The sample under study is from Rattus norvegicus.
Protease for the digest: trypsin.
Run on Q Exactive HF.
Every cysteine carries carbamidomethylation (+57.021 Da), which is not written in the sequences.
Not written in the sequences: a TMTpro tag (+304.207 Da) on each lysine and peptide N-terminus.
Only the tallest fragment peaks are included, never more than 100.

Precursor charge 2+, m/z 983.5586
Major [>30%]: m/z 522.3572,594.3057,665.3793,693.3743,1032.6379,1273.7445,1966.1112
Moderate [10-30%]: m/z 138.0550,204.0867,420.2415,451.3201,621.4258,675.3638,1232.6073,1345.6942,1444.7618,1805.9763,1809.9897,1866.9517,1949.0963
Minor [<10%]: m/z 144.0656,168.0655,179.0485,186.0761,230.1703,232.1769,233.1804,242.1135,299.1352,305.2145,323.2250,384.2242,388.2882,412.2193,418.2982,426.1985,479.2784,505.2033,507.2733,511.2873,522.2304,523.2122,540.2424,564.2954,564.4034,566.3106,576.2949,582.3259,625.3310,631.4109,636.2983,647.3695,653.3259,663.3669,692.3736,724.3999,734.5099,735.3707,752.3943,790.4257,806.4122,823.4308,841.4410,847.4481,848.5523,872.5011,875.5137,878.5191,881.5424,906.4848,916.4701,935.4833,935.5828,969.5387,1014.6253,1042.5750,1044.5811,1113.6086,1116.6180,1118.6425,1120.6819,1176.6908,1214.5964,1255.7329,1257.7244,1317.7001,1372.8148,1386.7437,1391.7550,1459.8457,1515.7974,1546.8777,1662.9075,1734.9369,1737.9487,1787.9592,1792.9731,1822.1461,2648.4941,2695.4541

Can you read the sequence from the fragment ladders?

The precursor, m/z 983.5586 with charge state 2+, has neutral mass 1965.103 Da.

The y ladder begins at 19.018 (water plus a proton) and is read from the C-terminus:
y1 451.3201: +432.3023 = K(+304.21)
y2 522.3572: +71.0371 = A
y3 621.4258: +99.0686 = V
y4 734.5099: +113.0841 = L/I
y5 848.5523: +114.0424 = N
y6 935.5828: +87.0305 = S
y7 1032.6379: +97.0551 = P
y9 1176.6908: +144.0529 = a gap, perhaps G + S
y10 1273.7445: +97.0537 = P
y11 1372.8148: +99.0703 = V
y12 1459.8457: +87.0309 = S
y13 1546.8777: +87.0320 = S
Difference between MH+ and the last y ion: 419.23 = D with the terminal +304.21

b series, read from the N-terminus, starting from a proton (1.007):
b1 420.2415: +419.2342 = D with the terminal +304.21
b2 507.2733: +87.0318 = S
b3 594.3057: +87.0324 = S
b4 693.3743: +99.0686 = V
b5 790.4257: +97.0514 = P
b6 847.4481: +57.0224 = G
b 1232.6073: +385.1592 = a gap of unknown composition
b 1345.6942: +113.0869 = L/I
b 1444.7618: +99.0676 = V
b 1515.7974: +71.0356 = A
MH+ minus water minus the last b ion: 432.30 = K(+304.21)

From b 847.4481, y 1032.6379 and the neutral mass: 87.03 = S

The peptide comes out as DSSVPGSPSNIVAK, calculated mass 1965.103 Da. The steps do not tell L from I, so the letters chosen there are not shown by the ladders.

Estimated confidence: confident, 99%
Marked peaks: [(242.1135, "internal PGS"), (299.1352, "internal PSN"), (305.2145, "tag ion"), (412.2193, "internal PSNI"), (420.2415, "b1"), (426.1985, "internal PGSPS"), (451.3201, "y1"), (479.2784, "a2"), (507.2733, "b2"), (511.2873, "internal PSNIV"), (522.3572, "y2"), (540.2424, "internal PGSPSN"), (566.3106, "a3"), (576.2949, "b3-18"), (582.3259, "internal PSNIVA"), (594.3057, "b3"), (621.4258, "y3"), (665.3793, "a4"), (675.3638, "b4-18"), (693.3743, "b4"), (734.5099, "y4"), (790.4257, "b5"), (847.4481, "b6"), (848.5523, "y5"), (916.4701, "b7-18"), (935.5828, "y6"), (1014.6253, "y7-18"), (1032.6379, "y7"), (1176.6908, "y9"), (1214.5964, "b10-18"), (1232.6073, "b10"), (1255.7329, "y10-18"), (1273.7445, "y10"), (1317.7001, "a11"), (1345.6942, "b11"), (1372.8148, "y11"), (1444.7618, "b12"), (1459.8457, "y12"), (1515.7974, "b13"), (1546.8777, "y13"), (1966.1112, "p")]